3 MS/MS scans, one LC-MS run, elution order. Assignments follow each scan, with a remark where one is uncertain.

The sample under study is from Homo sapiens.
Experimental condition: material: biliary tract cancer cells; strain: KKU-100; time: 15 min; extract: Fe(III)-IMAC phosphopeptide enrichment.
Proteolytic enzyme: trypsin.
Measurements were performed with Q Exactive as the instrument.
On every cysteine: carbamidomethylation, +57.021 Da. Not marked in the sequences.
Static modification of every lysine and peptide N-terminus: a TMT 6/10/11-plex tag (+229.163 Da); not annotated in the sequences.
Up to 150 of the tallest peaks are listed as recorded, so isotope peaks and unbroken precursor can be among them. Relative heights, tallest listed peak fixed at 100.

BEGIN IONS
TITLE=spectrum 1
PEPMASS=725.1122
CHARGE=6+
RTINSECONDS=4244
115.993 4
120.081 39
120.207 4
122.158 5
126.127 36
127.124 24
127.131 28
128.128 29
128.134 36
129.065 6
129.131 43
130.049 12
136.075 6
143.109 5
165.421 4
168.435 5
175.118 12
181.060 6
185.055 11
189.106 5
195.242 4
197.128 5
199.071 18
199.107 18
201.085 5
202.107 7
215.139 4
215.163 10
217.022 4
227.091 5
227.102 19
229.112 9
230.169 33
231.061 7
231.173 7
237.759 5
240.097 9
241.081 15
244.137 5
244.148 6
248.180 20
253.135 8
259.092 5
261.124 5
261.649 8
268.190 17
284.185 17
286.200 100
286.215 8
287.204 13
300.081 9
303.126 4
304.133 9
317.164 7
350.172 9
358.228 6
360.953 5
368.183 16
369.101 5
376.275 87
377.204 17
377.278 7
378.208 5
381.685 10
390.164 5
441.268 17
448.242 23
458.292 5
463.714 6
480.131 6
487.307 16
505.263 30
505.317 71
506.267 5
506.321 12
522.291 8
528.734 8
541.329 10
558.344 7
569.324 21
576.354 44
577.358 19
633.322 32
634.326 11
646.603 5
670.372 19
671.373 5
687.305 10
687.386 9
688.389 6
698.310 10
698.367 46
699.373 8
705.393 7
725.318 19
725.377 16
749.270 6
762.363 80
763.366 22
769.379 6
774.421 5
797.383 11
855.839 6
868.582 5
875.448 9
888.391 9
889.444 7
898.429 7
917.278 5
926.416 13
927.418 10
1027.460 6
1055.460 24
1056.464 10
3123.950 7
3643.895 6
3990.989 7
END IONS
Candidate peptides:
1. M[Oxidation]AGQEIPEEGREVEEFS[Phospho]EDDDEDDS[Phospho]DDS[Phospho]EAEK (confidence 65%)
Identified fragments: y(1) = 376.275; b(5) = 762.363; y(2) = 505.317; b(5)-CH4SO = 698.367; y(3) = 576.354; reporter ion = 129.131; imm F = 120.081; reporter ion = 128.134; reporter ion = 126.127; cleaved tag = 230.169; b(4) = 633.322; b(3) = 505.263; reporter ion = 128.128; reporter ion = 127.131; reporter ion = 127.124; b(2) = 448.242; b(5) M+1 = 763.366; b(4)-CH4SO = 569.324; y(3) M+1 = 577.358; b(1) = 377.204; b(3)-CH4SO = 441.268; y(2)-H2O = 487.307; y(2) M+1 = 506.321; b(4) M+1 = 634.326; int PEEGRE = 698.310; y(4)-H2O = 687.386; b(6) = 875.448; b(5)-CH4SO M+1 = 699.373; y(1) M+1 = 377.278; cleaved tag M+1 = 231.173; y(6)-H3PO4 = 889.444; y(3)-H2O = 558.344; y(4) = 705.393; y(4)-H2O M+1 = 688.389; y(5)-H3PO4 = 774.421; b(1) M+1 = 378.208; b(3) M+1 = 506.267

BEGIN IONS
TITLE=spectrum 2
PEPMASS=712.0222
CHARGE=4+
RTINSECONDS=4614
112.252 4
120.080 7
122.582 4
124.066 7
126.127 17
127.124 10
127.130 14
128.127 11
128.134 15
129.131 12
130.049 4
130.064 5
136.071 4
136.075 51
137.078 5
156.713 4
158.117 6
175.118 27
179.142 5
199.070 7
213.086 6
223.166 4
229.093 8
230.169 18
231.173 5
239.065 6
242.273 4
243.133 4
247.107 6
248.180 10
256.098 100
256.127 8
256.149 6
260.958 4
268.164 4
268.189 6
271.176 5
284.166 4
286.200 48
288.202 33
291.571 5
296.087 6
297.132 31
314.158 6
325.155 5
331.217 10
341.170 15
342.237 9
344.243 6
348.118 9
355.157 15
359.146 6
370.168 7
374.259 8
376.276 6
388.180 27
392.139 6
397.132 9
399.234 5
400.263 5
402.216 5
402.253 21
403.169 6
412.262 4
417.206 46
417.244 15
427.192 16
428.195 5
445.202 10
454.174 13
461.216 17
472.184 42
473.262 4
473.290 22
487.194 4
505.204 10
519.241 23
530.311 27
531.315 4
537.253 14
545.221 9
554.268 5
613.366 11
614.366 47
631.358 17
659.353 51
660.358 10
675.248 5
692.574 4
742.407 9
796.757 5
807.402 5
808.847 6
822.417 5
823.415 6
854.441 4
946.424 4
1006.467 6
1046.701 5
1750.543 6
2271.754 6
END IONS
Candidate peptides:
1. TAAGEYDS[Phospho]VS[Phospho]ES[Phospho]EDEEM[Oxidation]LEIR (confidence 90%)
Mods: phosphorylation on S8, phosphorylation on S10, phosphorylation on S12 and oxidation on M17
Chemical formula: C104[13C]4H173N25[15N]O55P3S
Precursor error: +0.7 ppm
Order not shown by the fragments: D7-L18
Identified fragments: imm Y = 136.075; b(5) = 659.353; y(2) = 288.202; y(1) = 175.118; b(4) = 530.311; b(3) = 473.290; b(2) = 402.253; cleaved tag = 230.169; reporter ion = 126.127; a(5) = 631.358; reporter ion = 128.134; y(3) = 417.244; reporter ion = 127.130; reporter ion = 129.131; y(5)-CH4SO = 613.366; reporter ion = 128.127; b(5) M+1 = 660.358; reporter ion = 127.124; b(1) = 331.217; y(6)-CH4SO = 742.407; a(2) = 374.259; b(8)-H3PO4 = 1006.467; y(2)-NH3 = 271.176; b(6) = 822.417; imm Y M+1 = 137.078; cleaved tag M+1 = 231.173; y(3)-H2O = 399.234; b(4) M+1 = 531.315

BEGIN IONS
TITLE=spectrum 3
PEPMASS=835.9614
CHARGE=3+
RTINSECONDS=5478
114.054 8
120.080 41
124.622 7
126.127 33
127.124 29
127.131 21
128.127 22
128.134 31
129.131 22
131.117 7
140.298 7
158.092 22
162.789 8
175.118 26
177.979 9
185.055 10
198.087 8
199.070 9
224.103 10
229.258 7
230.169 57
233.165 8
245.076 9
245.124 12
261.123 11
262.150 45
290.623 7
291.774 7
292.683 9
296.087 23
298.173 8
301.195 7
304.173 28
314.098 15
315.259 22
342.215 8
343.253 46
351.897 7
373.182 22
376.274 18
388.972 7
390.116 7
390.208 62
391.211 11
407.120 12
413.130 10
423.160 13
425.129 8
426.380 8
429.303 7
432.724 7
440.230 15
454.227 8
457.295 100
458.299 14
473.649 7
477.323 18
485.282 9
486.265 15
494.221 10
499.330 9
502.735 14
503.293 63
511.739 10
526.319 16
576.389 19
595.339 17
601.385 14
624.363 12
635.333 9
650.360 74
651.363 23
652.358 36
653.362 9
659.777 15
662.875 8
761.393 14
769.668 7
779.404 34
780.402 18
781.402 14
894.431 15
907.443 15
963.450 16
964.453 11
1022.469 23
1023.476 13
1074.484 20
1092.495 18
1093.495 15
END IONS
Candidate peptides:
1. INS[Phospho]S[Phospho]GES[Phospho]GDES[Phospho]DEFLQSR (confidence 95%)
Mods: phosphorylation on S3, phosphorylation on S4, phosphorylation on S7 and phosphorylation on S11
Chemical formula: C86[13C]4H145N24[15N]O50P4
Precursor error: -0.1 ppm
Order not shown by the fragments: S3-S11
Identified fragments: b(2) = 457.295; y(5) = 650.360; y(4) = 503.293; y(3) = 390.208; cleaved tag = 230.169; b(1) = 343.253; y(2) = 262.150; imm F = 120.080; y(6) = 779.404; reporter ion = 126.127; reporter ion = 128.134; reporter ion = 127.124; y(1) = 175.118; y(5) M+1 = 651.363; y(3)-NH3 = 373.182; y(1)-NH3 = 158.092; a(1) = 315.259; reporter ion = 128.127; reporter ion = 129.131; reporter ion = 127.131; y(9)-H3PO4 = 1092.495; y(6) M+1 = 780.402; y(8)-H3PO4 = 963.450; b(3)-H3PO4 = 526.319; y(9)-H3PO4 M+1 = 1093.495; y(7) = 894.431; y(4)-NH3 = 486.265; y(6)-H2O = 761.393; y(6) M+2 = 781.402; b(2) M+1 = 458.299; y(2)-NH3 = 245.124; y(8)-H3PO4 M+1 = 964.453; y(3) M+1 = 391.211; int DE = 245.076; y(4)-H2O = 485.282; a(2) = 429.303